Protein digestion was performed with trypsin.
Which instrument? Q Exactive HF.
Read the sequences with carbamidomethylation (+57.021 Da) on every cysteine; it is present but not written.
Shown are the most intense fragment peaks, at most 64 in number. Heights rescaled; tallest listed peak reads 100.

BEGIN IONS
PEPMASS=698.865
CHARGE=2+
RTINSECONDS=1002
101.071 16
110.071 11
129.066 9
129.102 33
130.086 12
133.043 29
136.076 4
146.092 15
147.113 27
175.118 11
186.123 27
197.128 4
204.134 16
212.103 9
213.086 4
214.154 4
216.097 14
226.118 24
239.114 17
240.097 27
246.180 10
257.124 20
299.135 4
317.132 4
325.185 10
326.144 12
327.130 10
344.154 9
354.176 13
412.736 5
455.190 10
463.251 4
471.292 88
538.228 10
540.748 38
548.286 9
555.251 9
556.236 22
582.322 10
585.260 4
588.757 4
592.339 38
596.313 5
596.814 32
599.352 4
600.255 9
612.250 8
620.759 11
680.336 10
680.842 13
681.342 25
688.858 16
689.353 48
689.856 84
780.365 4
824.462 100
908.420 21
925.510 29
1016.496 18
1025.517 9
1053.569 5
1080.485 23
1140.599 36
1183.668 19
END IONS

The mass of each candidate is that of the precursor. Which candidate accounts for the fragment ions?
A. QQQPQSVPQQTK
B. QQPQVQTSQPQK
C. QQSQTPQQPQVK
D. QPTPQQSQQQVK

Choice C (QQSQTPQQPQVK).

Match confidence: 99%
Assigned peaks: a1 (101.071); y1-18 (129.102); y1-17 (130.086); y1 (147.113); internal QS (216.097); internal PQ (226.118); b2-18 (239.114); b2-17 (240.097); y2 (246.180); b2 (257.124); internal PQV (325.185); b3-18 (326.144); b3-17 (327.130); b3 (344.154); internal PQQ (354.176); y7^2+ (412.736); b4-17 (455.190); y4 (471.292); b5-18 (555.251); b5-17 (556.236); y5-17 (582.322); y5 (599.352); parent-18^2+ (689.856); b7-18 (780.365); y7 (824.462); b8-18 (908.420); y8 (925.510); y9 (1053.569); y10 (1140.599)